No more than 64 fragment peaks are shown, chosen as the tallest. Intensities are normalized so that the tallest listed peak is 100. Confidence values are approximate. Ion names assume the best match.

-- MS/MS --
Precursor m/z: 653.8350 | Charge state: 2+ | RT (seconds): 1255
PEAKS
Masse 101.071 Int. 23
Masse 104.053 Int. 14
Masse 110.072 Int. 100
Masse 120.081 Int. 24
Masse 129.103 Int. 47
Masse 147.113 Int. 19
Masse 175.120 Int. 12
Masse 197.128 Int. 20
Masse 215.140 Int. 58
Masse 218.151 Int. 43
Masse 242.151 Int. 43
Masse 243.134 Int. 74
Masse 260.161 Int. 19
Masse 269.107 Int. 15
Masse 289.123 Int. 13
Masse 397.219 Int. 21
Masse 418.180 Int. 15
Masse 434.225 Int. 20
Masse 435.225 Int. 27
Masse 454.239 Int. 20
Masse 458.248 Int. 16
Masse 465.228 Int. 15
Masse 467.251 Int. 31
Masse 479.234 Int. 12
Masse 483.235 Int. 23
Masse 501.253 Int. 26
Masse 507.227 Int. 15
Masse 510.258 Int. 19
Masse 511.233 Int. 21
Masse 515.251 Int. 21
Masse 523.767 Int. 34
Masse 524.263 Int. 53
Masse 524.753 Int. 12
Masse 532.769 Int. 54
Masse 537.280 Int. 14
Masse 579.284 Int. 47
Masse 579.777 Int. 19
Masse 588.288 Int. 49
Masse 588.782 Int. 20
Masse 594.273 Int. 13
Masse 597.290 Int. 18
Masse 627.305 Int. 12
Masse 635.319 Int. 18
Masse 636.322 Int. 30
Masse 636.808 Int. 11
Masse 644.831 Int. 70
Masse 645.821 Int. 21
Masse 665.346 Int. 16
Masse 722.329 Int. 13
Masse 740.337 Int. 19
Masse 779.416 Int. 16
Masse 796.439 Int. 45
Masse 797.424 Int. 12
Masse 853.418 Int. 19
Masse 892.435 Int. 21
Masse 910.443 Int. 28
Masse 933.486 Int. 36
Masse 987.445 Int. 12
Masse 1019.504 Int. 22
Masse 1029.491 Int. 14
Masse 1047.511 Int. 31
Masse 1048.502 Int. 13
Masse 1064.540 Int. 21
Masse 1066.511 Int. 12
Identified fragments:
260.161	y2
397.219	y3
454.239	y4
796.439	y7
933.486	y8
467.251	y8^2
1064.540	y9
532.769	y9^2
243.134	b2
511.233	b4
740.337	b6
853.418	b7
910.443	b8
1047.511	b9
524.263	b9^2
588.288	b10^2
242.151	y2-18
779.416	y7-17
458.248	y8-18^2
523.767	y9-18^2
594.273	b5-18
722.329	b6-18
892.435	b8-18
1029.491	b9-18
515.251	b9-18^2
579.284	b10-18^2
579.777	b10-17^2
215.140	a2
1019.504	a9
644.831	precursor-18^2
269.107	internal MH
101.071	immonium Q
104.053	immonium M
110.072	immonium H
Assignment: EIMHTQLGHQL
Confidence: 99%
Mods: none
Explained intensity: 66%
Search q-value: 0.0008
Protein: Translation initiation factor IF-3 (infC, A0A1M6F777)
Protein positions: 140-150
Stretches of unproven order: E1-I2, T5-Q6

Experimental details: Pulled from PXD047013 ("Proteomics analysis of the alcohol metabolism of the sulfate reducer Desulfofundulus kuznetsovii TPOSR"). Organism(s): Desulfofundulus sp. TPOSR. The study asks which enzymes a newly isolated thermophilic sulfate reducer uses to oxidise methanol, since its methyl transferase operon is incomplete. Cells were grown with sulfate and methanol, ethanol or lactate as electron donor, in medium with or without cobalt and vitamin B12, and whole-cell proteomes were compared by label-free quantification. Experimental condition: strain: TPOSR (DSM 110707); genome: GCF_011393055.1; material: cells; treatment: lactate (20 mM) as electron donor; time: mid-exponential phase. Proteins were cut into peptides with trypsin. MS/MS on Orbitrap Exploris 480, fragmentation by HCD.